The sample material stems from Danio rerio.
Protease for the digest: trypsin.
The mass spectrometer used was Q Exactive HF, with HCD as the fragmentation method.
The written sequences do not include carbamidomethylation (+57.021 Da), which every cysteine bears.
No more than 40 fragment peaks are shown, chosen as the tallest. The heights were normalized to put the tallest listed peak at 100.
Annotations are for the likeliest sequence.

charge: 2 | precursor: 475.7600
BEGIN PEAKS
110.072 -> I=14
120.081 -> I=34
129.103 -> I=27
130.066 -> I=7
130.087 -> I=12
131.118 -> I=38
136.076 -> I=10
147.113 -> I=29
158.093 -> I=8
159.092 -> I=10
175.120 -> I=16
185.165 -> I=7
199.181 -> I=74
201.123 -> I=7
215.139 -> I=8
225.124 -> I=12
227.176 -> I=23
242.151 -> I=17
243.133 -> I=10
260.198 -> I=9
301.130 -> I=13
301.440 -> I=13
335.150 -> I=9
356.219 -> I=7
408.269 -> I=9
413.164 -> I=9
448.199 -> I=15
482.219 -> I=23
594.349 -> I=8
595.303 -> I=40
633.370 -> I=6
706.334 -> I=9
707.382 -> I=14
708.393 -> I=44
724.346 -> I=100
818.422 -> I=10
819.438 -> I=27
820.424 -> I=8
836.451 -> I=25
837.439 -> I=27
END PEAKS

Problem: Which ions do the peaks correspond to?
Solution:
175.120 → y1 +R
335.150 → y2 +C
482.219 → y3 +F
595.303 → y4 +I
724.346 → y5 +E
227.176 → b2 +LL
356.219 → b3 +E
158.093 → y1-NH3
706.334 → y5-H2O
199.181 → a2
215.139 → internal-LE-CO
225.124 → internal-LE-H2O
243.133 → internal-LE
120.081 → Imm-F

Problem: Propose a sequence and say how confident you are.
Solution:
1. LLEIFCR, 0.99

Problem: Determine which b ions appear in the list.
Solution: b2 and b3.

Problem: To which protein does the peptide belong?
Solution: FinTRIM family, member 14 (ftr14, F1QHA1), residues 160 to 166; it is shared, with other genes numbering 11.

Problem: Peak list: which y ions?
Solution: y1, y2, y3, y4 and y5.